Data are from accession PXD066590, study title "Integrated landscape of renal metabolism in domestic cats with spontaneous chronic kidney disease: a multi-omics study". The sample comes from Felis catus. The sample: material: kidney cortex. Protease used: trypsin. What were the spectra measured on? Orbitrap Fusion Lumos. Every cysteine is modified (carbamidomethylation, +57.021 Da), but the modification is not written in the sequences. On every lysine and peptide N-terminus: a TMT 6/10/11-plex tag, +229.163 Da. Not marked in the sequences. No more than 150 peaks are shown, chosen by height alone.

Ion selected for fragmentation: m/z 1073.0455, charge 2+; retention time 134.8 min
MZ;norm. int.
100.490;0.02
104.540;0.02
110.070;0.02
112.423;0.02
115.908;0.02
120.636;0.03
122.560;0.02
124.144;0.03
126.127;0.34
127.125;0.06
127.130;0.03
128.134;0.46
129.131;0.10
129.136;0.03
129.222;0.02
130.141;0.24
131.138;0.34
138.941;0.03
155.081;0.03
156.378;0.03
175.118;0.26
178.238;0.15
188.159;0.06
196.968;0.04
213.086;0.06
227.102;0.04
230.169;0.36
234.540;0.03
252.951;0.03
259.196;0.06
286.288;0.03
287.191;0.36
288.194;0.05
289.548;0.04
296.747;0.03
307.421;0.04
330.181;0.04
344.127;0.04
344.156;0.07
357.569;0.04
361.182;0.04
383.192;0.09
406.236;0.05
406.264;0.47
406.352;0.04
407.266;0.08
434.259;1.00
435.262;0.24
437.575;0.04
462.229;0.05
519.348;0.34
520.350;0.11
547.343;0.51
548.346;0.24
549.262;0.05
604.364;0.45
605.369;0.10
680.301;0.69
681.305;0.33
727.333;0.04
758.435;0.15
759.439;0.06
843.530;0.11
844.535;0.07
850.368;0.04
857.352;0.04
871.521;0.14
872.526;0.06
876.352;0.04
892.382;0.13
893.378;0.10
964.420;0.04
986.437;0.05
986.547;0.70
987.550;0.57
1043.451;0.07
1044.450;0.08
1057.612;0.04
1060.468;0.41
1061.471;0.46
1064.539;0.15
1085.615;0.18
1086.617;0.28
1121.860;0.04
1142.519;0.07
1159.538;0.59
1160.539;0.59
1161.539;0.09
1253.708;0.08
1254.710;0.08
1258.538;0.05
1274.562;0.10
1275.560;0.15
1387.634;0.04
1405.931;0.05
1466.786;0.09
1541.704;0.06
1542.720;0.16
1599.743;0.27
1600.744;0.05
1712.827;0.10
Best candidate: GFIGPGIDVPAPDMSTGER (99%)
PTMs: only the fixed ones; Molecular formula: C91[13C]4H150N23[15N]O30S; Bond coverage: 14 of 18; Source protein: Glutamate dehydrogenase 1, mitochondrial (GLUD1, A0ABI7WMV6); Species: Felis catus; Precursor neutral mass: 2144.076 Da; Residues the ladder does not order: P5-G6, P10-A11, P12-D13, G17-E18
Assignments:
ion	m/z
y1	175.12
y3	361.18
y4	462.23
y5	549.26
y6	680.30
y8	892.38
y10	1060.47
y11	1159.54
y12	1274.56
b1	287.19
b2	434.26
b3	547.34
b4	604.36
b6	758.44
b7	871.52
b8	986.55
b9	1085.62
b11	1253.71
y3-NH3	344.16
y10-NH3	1043.45
y11-NH3	1142.52
a1	259.20
a2	406.26
a3	519.35
a7	843.53
internal-GP	155.08
internal-PD	213.09
internal-PDM	344.13
internal-PGID	383.19
whole tag	230.17
reporter	126.13
reporter	127.13
reporter	127.13
reporter	128.13
reporter	129.13
reporter	129.14
reporter	130.14
reporter	131.14
b1 isotope	288.19
a2 isotope	407.27
b2 isotope	435.26
a3 isotope	520.35
b3 isotope	548.35
b4 isotope	605.37
y6 isotope	681.31
b6 isotope	759.44
a7 isotope	844.54
b7 isotope	872.53
y8 isotope	893.38
b8 isotope	987.55
y10-NH3 isotope	1044.45
y10 isotope	1061.47
y11 isotope	1160.54
y11 2nd isotope	1161.54
b11 isotope	1254.71
y12 isotope	1275.56